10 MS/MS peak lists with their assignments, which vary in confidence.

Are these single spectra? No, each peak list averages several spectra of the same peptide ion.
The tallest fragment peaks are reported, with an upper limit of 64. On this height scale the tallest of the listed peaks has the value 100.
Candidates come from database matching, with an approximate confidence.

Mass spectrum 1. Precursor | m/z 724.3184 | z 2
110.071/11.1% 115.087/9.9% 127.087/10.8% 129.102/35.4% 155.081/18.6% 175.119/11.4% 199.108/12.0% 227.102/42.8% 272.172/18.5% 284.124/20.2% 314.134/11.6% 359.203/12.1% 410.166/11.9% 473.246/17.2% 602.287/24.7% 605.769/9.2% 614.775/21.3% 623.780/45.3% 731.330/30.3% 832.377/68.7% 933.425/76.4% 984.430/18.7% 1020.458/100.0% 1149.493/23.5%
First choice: SGGPESTTEENSPR
Probability: 99%
What each peak is: 127.087 (internal GP-CO), 155.081 (internal GP), 175.119 (y1), 199.108 (internal PE-CO), 227.102 (internal PE), 272.172 (y2), 284.124 (internal GPE), 314.134 (internal PES), 359.203 (y3), 410.166 (b5-H2O), 473.246 (y4), 602.287 (y5), 614.775 (y11-H2O++), 623.780 (y11++), 731.330 (y6), 832.377 (y7), 933.425 (y8), 1020.458 (y9), 1149.493 (y10)

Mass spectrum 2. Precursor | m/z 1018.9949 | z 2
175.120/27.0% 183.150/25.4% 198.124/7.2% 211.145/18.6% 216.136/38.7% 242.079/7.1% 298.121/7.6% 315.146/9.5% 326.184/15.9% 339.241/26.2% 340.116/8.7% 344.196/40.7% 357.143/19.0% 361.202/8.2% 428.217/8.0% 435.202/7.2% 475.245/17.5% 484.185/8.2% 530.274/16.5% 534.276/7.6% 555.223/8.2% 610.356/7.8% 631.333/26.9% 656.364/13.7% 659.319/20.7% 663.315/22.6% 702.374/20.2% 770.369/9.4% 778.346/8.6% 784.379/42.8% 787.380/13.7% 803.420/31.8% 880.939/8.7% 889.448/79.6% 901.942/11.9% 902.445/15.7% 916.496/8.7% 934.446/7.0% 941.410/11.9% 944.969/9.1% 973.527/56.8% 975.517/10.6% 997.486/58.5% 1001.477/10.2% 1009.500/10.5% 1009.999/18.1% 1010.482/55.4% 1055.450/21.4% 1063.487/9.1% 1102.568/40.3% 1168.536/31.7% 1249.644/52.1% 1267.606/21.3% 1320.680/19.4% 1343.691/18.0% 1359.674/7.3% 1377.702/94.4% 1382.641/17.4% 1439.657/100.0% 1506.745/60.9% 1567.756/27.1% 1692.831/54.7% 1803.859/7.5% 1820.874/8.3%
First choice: SKQ(deam)WEGAFEGLTAGVNWR
Probability: 99%
What each peak is: 175.120 (y1), 198.124 (b2-H2O), 216.136 (b2), 361.202 (y2), 475.245 (y3), 631.333 (y5), 659.319 (b12-H2O++), 702.374 (y6), 803.420 (y7), 973.527 (y9), 1009.999 (precursor-H2O++), 1010.482 (precursor-NH3++), 1102.568 (y10), 1249.644 (y11), 1320.680 (y12), 1377.702 (y13), 1506.745 (y14), 1692.831 (y15), 1803.859 (y16-H2O)

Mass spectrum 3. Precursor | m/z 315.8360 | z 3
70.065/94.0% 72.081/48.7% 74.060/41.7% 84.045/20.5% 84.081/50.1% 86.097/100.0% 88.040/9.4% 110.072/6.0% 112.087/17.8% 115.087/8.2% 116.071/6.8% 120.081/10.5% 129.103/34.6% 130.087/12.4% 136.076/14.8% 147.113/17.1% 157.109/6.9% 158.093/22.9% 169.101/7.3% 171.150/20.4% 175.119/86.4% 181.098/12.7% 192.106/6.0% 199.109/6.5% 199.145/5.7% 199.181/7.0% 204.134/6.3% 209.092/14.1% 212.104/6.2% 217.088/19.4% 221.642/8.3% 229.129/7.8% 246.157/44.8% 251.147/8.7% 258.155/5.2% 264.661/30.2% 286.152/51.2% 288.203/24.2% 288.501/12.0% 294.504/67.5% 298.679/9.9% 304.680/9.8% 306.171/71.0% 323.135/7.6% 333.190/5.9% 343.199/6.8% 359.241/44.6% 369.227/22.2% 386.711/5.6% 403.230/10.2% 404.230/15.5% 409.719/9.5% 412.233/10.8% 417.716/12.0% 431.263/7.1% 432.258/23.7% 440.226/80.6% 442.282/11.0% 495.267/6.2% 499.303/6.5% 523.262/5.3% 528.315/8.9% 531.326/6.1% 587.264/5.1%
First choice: REPGM(ox)LAR
Probability: 99%
What each peak is: 70.065 (imm(P)), 84.045 (imm(E-H2O)), 86.097 (imm(L/I)), 112.087 (imm(R-NH3)), 157.109 (y1-H2O), 158.093 (y1-NH3), 175.119 (y1), 192.106 (b3++), 212.104 (b4-NH3++), 229.129 (y2-NH3), 246.157 (y2), 258.155 (a2), 286.152 (b2), 294.504 (precursor-CH4SO+++), 359.241 (y3), 412.233 (a4), 440.226 (b4), 442.282 (y4-CH4SO), 499.303 (y5-CH4SO), 523.262 (b5-CH4SO), 587.264 (b5)

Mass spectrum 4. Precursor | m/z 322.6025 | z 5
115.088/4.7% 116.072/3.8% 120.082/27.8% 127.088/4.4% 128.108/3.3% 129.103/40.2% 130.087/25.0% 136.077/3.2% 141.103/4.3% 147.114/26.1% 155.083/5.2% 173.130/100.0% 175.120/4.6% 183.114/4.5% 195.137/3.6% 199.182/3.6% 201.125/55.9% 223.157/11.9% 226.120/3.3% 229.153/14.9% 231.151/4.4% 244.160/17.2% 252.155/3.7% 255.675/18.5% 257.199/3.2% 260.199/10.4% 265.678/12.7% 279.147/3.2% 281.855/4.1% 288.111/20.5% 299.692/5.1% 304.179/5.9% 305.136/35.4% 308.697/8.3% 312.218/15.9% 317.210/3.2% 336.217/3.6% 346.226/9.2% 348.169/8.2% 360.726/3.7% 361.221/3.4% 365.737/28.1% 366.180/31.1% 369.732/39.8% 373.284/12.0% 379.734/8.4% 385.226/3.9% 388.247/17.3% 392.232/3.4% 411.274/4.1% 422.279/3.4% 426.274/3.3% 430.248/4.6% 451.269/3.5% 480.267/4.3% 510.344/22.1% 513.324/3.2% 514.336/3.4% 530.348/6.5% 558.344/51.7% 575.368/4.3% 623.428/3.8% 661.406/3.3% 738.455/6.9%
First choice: SLKKGPFIDLHLLK
Probability: 99%
What each peak is: 120.082 (imm(F)), 127.088 (internal GP-CO), 129.103 (y1-H2O), 130.087 (y1-NH3), 147.114 (y1), 155.083 (internal GP), 173.130 (a2), 183.114 (b2-H2O), 201.125 (b2), 255.675 (y4++), 257.199 (internal KK), 260.199 (y2), 312.218 (y5++), 360.726 (y6-H2O++), 361.221 (y6-NH3++), 366.180 (internal DLH), 369.732 (y6++), 373.284 (y3), 379.734 (b7++), 411.274 (internal KKGP), 426.274 (y7++), 430.248 (internal KGPF), 510.344 (y4), 514.336 (b5), 623.428 (y5), 738.455 (y6)

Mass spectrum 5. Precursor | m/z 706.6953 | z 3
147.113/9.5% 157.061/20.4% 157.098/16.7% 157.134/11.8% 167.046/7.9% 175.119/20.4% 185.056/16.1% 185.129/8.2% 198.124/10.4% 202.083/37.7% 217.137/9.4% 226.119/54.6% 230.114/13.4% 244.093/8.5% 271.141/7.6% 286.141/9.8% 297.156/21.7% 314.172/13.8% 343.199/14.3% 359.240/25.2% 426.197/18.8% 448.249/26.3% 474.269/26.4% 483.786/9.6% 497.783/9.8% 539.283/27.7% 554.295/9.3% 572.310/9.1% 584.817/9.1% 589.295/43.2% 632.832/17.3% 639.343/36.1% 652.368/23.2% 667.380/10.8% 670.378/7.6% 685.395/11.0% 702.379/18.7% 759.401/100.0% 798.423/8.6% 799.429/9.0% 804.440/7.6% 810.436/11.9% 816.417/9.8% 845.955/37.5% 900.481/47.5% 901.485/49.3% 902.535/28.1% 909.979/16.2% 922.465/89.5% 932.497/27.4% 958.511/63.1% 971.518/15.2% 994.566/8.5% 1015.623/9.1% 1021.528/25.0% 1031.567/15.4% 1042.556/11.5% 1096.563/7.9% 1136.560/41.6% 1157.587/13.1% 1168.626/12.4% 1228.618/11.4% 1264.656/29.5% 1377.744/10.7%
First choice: SN(deam)PQAELIKDVYGIDDALR
Probability: 99%
What each peak is: 157.134 (internal AL-CO), 175.119 (y1), 185.056 (b2-H2O), 185.129 (internal AL), 198.124 (internal PQ-CO), 226.119 (internal PQ), 286.141 (internal GID), 297.156 (internal PQA), 314.172 (internal AEL), 343.199 (internal KDV), 359.240 (y3), 426.197 (internal PQAE), 474.269 (y4), 539.283 (internal PQAEL), 589.295 (y5), 632.832 (y11++), 639.343 (y17+++), 652.368 (internal PQAELI), 702.379 (y6), 759.401 (y7), 810.436 (y14++), 845.955 (y15++), 909.979 (y16++), 922.465 (y8), 958.511 (y17++), 1021.528 (y9), 1136.560 (y10), 1264.656 (y11), 1377.744 (y12)

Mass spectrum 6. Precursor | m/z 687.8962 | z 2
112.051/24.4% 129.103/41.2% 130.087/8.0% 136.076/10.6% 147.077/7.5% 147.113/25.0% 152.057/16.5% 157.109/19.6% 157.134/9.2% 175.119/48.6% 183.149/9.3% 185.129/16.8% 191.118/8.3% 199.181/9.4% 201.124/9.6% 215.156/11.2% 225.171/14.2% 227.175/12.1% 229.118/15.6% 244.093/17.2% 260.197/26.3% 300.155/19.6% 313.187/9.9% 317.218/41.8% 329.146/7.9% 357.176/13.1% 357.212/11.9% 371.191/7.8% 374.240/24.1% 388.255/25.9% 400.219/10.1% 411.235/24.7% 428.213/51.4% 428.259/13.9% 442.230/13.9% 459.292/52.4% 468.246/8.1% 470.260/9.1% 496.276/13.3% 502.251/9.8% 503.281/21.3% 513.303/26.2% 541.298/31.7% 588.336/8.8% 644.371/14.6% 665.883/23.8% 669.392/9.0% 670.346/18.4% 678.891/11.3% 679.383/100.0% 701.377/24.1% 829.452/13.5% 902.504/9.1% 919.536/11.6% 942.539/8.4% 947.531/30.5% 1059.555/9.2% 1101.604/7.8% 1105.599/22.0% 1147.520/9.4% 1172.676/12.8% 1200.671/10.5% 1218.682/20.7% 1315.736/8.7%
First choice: RIYITATQPGVR
Probability: 99%
What each peak is: 136.076 (imm(Y)), 157.109 (y1-H2O), 175.119 (y1), 411.235 (y4-NH3), 428.259 (y4), 678.891 (precursor-H2O++), 679.383 (precursor-NH3++), 829.452 (y8), 919.536 (a8), 942.539 (y9), 947.531 (b8), 1101.604 (b10), 1105.599 (y10), 1172.676 (a11), 1200.671 (b11), 1218.682 (y11)

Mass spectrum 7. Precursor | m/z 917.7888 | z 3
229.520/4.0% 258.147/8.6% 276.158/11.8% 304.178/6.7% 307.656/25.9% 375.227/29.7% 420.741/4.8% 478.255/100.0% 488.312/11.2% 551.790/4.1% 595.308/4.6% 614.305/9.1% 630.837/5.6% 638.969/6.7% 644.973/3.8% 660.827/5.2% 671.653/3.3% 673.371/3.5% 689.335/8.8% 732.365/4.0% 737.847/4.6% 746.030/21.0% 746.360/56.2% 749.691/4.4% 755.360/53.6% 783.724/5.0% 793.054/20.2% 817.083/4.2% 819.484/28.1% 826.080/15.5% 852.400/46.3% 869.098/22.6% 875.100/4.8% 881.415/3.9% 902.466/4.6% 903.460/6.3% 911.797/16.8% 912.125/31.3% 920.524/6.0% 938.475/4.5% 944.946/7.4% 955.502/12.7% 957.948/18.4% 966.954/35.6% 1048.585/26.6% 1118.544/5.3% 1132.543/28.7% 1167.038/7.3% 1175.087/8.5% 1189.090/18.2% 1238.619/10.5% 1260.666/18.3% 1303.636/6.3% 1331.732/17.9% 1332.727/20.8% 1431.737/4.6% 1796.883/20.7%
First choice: RRGEDIIDFSMGNPDGATPPHIVEK
Probability: 99%
What each peak is: 258.147 (y2-H2O), 276.158 (y2), 307.656 (b5++), 375.227 (y3), 420.741 (b7++), 478.255 (b8++), 488.312 (y4), 551.790 (b9++), 595.308 (b10++), 614.305 (b5), 630.837 (y12++), 660.827 (b11++), 673.371 (internal PPHIVE), 689.335 (b12++), 737.847 (b13-NH3++), 746.360 (b13++), 819.484 (y7), 852.400 (b15++), 911.797 (precursor-H2O+++), 912.125 (precursor-NH3+++), 920.524 (y8), 938.475 (b8-NH3), 955.502 (b8), 957.948 (b18-H2O++), 966.954 (b18++), 1048.585 (y10), 1118.544 (y21-NH3++), 1132.543 (b21++), 1189.090 (b22++), 1238.619 (b23++), 1260.666 (y12), 1431.737 (y14), 1796.883 (y17)

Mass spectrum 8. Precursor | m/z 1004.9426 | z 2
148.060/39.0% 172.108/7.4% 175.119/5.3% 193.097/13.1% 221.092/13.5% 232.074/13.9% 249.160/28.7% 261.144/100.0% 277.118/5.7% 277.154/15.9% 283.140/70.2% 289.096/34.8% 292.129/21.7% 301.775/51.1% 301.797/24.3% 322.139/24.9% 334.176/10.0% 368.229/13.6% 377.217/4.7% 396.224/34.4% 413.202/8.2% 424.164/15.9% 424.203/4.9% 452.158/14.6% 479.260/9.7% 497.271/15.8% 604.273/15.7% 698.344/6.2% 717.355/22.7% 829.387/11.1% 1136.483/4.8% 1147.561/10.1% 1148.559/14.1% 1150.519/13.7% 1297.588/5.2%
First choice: SAYPGQITSNMFC(cam)AGYLE
Probability: 90%
What each peak is: 148.060 (y1), 261.144 (y2), 283.140 (internal PGQ), 289.096 (internal C(cam)AG), 292.129 (internal AGY), 322.139 (b3), 334.176 (internal GYL), 396.224 (internal PGQI), 424.203 (y3), 452.158 (internal C(cam)AGY), 497.271 (internal PGQIT), 604.273 (b6), 717.355 (b7), 1150.519 (b11), 1297.588 (b12)

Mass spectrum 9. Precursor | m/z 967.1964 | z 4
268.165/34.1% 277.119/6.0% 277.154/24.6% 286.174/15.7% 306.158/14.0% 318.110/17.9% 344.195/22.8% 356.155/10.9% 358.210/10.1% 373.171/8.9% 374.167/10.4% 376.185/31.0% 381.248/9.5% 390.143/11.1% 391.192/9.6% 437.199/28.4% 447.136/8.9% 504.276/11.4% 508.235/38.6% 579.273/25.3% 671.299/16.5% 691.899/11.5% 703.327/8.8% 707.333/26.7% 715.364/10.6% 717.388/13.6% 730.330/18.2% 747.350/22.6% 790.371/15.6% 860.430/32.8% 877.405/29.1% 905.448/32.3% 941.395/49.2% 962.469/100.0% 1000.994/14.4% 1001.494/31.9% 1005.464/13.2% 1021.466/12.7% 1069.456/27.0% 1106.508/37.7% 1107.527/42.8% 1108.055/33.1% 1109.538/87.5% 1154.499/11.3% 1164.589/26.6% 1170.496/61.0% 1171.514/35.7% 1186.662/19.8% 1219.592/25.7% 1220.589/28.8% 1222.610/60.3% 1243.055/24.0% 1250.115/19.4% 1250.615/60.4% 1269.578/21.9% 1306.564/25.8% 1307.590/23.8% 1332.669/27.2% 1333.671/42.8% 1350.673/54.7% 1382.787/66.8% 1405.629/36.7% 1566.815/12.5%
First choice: SGMN(deam)PFLLDSEDVFIDLLTDSGTGAVTQSM(ox)QAAMMR
Probability: 45%
Competing matches: SGMNPFLLDSEDVFIDLLTDSGTGAVTQ(deam)SM(ox)QAAMMR (45%)
Positional isomers that this scan does not fully resolve.
What each peak is, assuming the first: 306.158 (y2), 437.199 (y3), 508.235 (y4), 579.273 (y5), 707.333 (y6), 790.371 (y7-CH4SO), 877.405 (y8-CH4SO), 941.395 (y8), 1005.464 (y9-CH4SO), 1069.456 (y9), 1106.508 (y10-CH4SO), 1107.527 (y10-CH4SO 13C), 1170.496 (y10), 1171.514 (y10 13C), 1269.578 (y11)

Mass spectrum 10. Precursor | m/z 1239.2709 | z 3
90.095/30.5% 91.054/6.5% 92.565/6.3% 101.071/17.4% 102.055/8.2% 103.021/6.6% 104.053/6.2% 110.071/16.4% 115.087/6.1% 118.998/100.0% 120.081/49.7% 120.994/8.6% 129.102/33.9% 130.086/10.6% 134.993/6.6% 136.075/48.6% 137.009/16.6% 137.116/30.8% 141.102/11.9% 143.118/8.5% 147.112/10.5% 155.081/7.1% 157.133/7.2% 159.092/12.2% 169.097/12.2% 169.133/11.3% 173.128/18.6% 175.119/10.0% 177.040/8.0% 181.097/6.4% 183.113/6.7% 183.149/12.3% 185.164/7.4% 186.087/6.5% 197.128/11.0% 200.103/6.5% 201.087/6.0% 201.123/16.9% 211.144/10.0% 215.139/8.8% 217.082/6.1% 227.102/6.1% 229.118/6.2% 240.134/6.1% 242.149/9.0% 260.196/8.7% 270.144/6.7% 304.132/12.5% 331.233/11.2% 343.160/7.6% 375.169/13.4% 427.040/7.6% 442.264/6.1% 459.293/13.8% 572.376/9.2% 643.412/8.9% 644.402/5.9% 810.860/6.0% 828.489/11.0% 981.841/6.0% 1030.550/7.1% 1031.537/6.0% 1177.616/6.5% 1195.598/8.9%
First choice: SLCAFGGLDAVTHAM(ox)EAYVSVLASEFSDGQALQALK
Probability: 90%
What each peak is: 101.071 (imm(Q)), 102.055 (imm(E)), 104.053 (imm(M)), 110.071 (imm(H)), 120.081 (imm(F)), 129.102 (y1-H2O), 130.086 (y1-NH3), 136.075 (imm(Y)), 147.112 (y1), 173.128 (a2), 183.113 (b2-H2O), 201.123 (b2), 260.196 (y2), 304.132 (b3), 331.233 (y3), 343.160 (internal GGLD), 375.169 (b4), 442.264 (y4-NH3), 459.293 (y4), 572.376 (y5), 643.412 (y6), 828.489 (y8), 1030.550 (y10), 1031.537 (y10 13C), 1177.616 (y11)

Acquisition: The sample was obtained from Escherichia coli. The fragmentation method was HCD.